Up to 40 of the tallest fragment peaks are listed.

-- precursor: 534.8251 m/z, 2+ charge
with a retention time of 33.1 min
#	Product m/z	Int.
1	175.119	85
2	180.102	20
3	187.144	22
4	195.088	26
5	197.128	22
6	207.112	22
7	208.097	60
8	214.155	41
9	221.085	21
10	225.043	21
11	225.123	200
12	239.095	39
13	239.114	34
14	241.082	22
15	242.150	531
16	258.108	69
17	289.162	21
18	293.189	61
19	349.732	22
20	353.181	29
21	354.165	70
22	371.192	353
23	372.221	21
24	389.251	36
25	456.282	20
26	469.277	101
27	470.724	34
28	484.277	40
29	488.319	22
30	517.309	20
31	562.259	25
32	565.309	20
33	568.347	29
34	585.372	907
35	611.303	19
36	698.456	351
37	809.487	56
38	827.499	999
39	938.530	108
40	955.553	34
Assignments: 175.12 (y1), 389.25 (y2), 488.32 (y3), 585.37 (y4), 293.19 (y4^2+), 698.46 (y5), 349.73 (y5^2+), 827.50 (y6), 955.55 (y7), 242.15 (b2), 371.19 (b3), 484.28 (b4), 372.22 (y2-NH3), 568.35 (y4-NH3), 809.49 (y6-H2O), 938.53 (y7-NH3), 469.28 (y7-H2O^2+), 225.12 (b2-NH3), 353.18 (b3-H2O), 354.17 (b3-NH3), 214.16 (a2), 456.28 (a4), 197.13 (int. PV), 258.11 (int. QE)
Peptide matches:
#1 LQELPVK(hib)R | high, 90%
Formula: C48H85N13O14 | Bond coverage: 7 of 7

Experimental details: Sample conditions: organism: Botrytis cinerea; strain: B05.10; material: mycelium; genotype: wild type; medium: YEPD; extract: anti-lactyllysine enriched tryptic peptides. Protease: trypsin. The spectra come from Q Exactive HF, and fragmentation was by HCD.